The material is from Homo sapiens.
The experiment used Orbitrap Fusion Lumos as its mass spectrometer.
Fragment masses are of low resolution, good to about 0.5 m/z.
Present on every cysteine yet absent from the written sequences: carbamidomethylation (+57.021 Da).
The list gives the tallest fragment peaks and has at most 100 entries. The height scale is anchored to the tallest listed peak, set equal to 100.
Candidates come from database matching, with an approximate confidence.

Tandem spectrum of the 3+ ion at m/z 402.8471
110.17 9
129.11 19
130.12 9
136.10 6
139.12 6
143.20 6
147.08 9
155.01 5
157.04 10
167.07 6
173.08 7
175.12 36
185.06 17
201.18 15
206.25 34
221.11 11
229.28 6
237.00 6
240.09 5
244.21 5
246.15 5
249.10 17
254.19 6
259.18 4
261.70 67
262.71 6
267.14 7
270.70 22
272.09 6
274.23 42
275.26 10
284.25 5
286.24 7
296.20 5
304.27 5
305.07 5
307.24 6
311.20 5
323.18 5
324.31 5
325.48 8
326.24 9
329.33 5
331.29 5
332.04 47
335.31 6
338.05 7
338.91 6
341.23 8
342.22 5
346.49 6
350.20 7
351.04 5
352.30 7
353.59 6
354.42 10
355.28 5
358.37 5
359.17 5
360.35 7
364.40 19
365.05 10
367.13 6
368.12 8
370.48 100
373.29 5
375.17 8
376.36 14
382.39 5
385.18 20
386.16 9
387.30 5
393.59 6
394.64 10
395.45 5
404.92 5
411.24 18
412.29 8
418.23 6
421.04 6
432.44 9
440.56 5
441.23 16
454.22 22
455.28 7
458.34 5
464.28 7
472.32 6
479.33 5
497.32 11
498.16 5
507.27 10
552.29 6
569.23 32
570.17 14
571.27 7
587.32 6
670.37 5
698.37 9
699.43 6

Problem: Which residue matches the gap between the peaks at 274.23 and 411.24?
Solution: Delta = 137.01; match: histidine (H) (residue mass 137.06).

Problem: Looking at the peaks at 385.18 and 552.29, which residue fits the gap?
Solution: The spacing comes out at 167.11. That corresponds to serine (S) with phosphorylation, residue mass 167.00.

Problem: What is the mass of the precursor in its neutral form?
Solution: Mass (neutral) 1205.519 Da, computed as (m/z − 1.00728) × 3.

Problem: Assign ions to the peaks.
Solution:
110.17	Imm-H
157.04	y1-H2O
175.12	y1
201.18	a2
206.25	y3++
270.70	y4++
274.23	y2
332.04	y8-H3PO4+++
370.48	p-H3PO4+++
385.18	b3
411.24	y3
418.23	b7-H3PO4++
454.22	b4-H3PO4
455.28	b4-H3PO4 isotope
497.32	y8-H3PO4++
552.29	b4
569.23	b5-H3PO4
570.17	b5-H3PO4 isotope
698.37	b6-H3PO4

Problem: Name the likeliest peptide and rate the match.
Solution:
1. DLRS[+79.9663]DEHVR, 0.99

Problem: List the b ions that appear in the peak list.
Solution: b3 and b4.

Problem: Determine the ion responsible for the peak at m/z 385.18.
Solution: The peak at m/z 385.18 is b3: the first 3 residues (DLR), charge 1+.

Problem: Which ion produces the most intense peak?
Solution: m/z 370.48 is due to p-H3PO4+++, that is, the whole peptide after loss of phosphoric acid.